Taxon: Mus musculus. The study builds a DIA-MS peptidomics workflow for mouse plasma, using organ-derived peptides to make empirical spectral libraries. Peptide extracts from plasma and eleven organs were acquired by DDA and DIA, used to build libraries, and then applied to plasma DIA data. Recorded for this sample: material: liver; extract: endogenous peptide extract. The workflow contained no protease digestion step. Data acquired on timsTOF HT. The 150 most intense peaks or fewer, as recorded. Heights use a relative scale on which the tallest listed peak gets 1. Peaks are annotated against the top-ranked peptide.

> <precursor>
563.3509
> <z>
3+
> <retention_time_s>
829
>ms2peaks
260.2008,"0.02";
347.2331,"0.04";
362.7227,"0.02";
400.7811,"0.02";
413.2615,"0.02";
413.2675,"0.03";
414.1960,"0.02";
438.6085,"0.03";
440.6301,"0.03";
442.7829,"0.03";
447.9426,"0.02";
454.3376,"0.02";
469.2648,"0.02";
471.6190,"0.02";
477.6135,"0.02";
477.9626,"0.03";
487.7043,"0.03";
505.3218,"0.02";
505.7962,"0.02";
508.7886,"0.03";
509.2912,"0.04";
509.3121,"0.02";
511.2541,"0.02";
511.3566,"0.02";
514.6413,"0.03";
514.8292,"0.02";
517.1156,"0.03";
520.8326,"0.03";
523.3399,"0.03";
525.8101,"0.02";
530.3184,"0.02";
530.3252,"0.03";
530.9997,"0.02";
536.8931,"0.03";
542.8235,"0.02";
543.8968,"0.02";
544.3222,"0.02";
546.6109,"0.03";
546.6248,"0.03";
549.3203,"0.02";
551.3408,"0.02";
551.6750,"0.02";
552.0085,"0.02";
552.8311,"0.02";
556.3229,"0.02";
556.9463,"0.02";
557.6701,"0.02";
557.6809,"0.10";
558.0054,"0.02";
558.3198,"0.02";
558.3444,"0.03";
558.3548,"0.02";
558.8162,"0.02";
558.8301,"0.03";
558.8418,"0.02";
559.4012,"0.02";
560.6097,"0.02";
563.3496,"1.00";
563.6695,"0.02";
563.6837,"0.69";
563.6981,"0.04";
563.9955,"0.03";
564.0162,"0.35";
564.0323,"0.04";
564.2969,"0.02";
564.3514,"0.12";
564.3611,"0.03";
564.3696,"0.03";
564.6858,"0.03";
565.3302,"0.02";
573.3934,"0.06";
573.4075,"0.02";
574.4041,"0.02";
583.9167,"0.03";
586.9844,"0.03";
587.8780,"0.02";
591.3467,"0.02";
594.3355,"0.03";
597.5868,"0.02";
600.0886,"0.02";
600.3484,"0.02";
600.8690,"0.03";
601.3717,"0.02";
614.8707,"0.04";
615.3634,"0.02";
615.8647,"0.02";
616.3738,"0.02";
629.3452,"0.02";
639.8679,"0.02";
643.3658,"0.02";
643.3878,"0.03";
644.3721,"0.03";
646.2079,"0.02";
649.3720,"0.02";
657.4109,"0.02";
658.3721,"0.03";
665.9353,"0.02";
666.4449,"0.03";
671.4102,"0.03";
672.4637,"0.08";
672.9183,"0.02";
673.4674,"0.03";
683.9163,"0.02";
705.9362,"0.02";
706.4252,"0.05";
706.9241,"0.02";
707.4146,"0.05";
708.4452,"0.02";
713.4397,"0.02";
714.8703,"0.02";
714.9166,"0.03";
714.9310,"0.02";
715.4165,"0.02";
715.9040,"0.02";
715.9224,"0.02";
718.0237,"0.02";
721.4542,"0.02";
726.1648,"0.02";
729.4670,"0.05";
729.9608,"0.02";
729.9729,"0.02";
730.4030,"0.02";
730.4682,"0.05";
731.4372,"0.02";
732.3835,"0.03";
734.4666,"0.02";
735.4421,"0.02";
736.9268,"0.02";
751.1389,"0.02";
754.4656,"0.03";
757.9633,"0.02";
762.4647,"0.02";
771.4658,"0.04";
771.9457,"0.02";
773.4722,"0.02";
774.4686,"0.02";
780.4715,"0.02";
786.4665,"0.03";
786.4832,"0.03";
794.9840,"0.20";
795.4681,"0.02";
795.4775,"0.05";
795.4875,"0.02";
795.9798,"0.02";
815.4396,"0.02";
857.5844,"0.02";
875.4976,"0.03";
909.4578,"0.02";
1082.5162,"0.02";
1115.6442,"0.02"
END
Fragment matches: 260.2008 y2, 347.2331 y3, 400.7811 y7 2+, 413.2615 internal QRK, 454.3376 internal KVLL, 508.7886 b9 2+, 509.2912 b9 2+ isotope, 514.8292 y10-NH3 2+, 523.3399 y10 2+, 530.3252 y14 3+, 549.3203 b10-H2O 2+, 557.6701 precursor-NH3 3+, 558.0054 precursor-NH3 3+ isotope, 558.3198 b10 2+, 558.3444 precursor-NH3 3+ 2nd isotope, 558.8162 b10 2+ isotope, 563.3496 precursor 3+, 563.6837 precursor 3+ isotope, 564.0162 precursor 3+ 2nd isotope, 564.3514 precursor 3+ 3rd isotope, 573.3934 y5, 614.8707 b11 2+, 643.3658 b5, 671.4102 b12 2+, 672.4637 y6, 673.4674 y6 isotope, 714.9166 b13 2+, 715.4165 b13 2+ isotope, 715.9224 b13 2+ 2nd isotope, 729.4670 y13 2+, 729.9729 y13 2+ isotope, 730.4030 b6, 762.4647 b14-H2O 2+, 771.4658 b14 2+, 786.4665 y14-NH3 2+, 794.9840 y14 2+, 795.4875 y14 2+ isotope, 857.5844 y8, 1115.6442 b10
Peptide: VMQRKSTGKVLLSLK
Chance of being right: 99%
Modifications: none; Elemental formula: C74H138N22O20S; Monoisotopic mass: 1687.0178 Da; Precursor mass error: +7.7 ppm; Backbone bonds with an ion: 12 of 14; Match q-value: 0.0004; Neutral mass: 1687.031 Da